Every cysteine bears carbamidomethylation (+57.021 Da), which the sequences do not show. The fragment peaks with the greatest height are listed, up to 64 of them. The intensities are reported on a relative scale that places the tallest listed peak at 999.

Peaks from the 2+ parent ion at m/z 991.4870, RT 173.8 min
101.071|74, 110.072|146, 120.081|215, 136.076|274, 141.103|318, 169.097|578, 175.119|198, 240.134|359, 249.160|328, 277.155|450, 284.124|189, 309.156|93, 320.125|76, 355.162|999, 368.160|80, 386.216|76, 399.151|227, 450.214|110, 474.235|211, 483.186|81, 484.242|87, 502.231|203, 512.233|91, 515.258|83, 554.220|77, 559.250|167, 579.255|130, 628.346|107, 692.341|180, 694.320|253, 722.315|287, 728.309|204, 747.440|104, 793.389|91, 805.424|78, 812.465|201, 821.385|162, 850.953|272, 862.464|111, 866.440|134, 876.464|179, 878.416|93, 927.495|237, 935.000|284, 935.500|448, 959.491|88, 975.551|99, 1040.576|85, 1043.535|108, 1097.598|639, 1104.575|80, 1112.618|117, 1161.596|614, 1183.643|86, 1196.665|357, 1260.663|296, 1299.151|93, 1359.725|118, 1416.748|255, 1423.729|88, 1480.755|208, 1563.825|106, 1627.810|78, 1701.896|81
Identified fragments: y1 175.119, y3 450.214, y4 579.255, y5 692.341, y6 805.424, y7 876.464, y9 1104.575, y10 1161.596, y11 1260.663, y12 1423.729, y13 1480.755, y14 1627.810, b2 169.097, b3 240.134, b4 355.162, b5 502.231, b6 559.250, b7 722.315, b8 821.385, y3-64 386.216, y4-64 515.258, y5-64 628.346, y7-64 812.465, y8-64 927.495, y9-64 1040.576, y10-64 1097.598, y11-64 1196.665, y12-64 1359.725, y13-64 1416.748, y14-64 1563.825, a2 141.103, a5 474.235, a7 694.320, a8 793.389, precursor-64^2+ 959.491, int(DFG) 320.125, int(FGY) 368.160, int(DFGY) 483.186, imm. Q 101.071, imm. F 120.081, imm. Y 136.076
Candidate: PAADFGYVGIDAILEQM(+15.99)R - almost certain
Formula: C88H136N22O28S
Monoisotopic mass: 1980.9615 Da
Precursor mass error: -1.0 ppm
Share of listed intensity explained: 70%
Measured neutral mass: 1980.959 Da

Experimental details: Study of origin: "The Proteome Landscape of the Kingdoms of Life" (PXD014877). Recorded for this sample: organism: Gallus gallus; fraction: high-pH fraction 7. The sample was digested using trypsin. Instrument = Q Exactive; fragmentation = HCD.